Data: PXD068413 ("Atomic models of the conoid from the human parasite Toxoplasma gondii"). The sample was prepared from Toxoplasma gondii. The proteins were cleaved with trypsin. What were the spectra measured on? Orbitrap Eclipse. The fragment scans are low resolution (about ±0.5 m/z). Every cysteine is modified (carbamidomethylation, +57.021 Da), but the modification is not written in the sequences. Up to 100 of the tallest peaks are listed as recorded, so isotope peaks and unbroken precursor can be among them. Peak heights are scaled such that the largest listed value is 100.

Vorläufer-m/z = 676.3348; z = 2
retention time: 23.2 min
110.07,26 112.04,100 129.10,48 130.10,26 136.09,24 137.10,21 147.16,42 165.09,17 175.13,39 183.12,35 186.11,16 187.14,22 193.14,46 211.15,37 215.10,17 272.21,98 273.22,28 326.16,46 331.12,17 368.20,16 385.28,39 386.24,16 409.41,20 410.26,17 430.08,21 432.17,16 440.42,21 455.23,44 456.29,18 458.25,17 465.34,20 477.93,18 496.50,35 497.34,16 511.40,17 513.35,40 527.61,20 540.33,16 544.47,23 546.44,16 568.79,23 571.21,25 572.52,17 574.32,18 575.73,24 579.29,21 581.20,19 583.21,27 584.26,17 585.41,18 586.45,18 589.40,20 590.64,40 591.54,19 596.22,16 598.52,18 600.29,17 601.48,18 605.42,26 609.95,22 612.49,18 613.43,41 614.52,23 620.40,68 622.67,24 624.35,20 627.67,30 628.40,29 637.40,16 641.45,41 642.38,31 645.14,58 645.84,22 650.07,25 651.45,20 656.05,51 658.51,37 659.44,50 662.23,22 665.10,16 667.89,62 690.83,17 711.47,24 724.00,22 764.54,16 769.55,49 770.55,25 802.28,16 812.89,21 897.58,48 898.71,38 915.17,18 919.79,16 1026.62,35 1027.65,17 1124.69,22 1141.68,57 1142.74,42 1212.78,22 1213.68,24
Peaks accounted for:
a_1	112.04
y_1	175.13
a_2	183.12
b_2-H2O	193.14
b_2	211.15
y_2	272.21
b_3	326.16
y_3	385.28
b_4	455.23
b_4 M+1	456.29
y_4	513.35
b_5	583.21
y_5-NH3	624.35
y_5	641.45
b_6	711.47
y_6	769.55
y_6 M+1	770.55
y_7	897.58
y_8	1026.62
y_8 M+1	1027.65
y_9	1141.68
y_9 M+1	1142.74
y_10	1212.78
Proposed sequence: (ac)-PADEQQQQLPR
Conf.: confident, 99%
Elemental formula: C56H90N18O21; Matched intensity: 34%; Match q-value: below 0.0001; Order taken from the database: none